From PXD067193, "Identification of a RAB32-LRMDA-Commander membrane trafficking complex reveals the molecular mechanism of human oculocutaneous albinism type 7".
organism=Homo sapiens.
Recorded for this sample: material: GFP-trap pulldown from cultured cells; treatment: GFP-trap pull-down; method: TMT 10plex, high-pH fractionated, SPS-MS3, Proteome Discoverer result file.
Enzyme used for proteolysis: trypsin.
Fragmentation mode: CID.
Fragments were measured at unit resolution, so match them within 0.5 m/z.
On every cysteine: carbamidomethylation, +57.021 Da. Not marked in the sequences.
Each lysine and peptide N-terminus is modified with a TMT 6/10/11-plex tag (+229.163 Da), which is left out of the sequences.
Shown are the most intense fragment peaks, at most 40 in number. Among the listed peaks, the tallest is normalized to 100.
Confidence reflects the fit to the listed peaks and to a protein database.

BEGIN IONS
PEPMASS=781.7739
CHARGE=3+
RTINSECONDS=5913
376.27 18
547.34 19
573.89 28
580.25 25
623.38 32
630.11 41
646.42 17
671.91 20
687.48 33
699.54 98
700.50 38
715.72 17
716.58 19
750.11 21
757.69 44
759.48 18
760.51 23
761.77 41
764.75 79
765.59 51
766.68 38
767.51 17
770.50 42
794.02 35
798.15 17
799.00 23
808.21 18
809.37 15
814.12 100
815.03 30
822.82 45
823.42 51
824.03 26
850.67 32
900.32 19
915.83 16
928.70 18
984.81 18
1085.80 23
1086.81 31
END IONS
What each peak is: y1 = 376.27; y4 = 699.54; y8 = 1085.80; y14^2 = 915.83; b7^2 = 580.25; b8^2 = 630.11; b9^2 = 687.48; b10^2 = 715.72; b12^2 = 822.82; b15^2 = 984.81; y4 M+1 = 700.50
Candidate: FHPQYQEVN(+0.98)GTLPLIK 0.95
Formula: C104[13C]8H173N23[15N]2O29; Precursor error: -1.8 ppm; Backbone bonds with an ion: 7 of 15; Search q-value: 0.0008; Source protein: Sacsin (SACS, Q9NZJ4); Protein positions: 3666-3681; Protein's organism: Homo sapiens; Neutral mass: 2342.300 Da; Order not shown by the fragments: F1-H2, P3-E7, T11-L12, P13-I15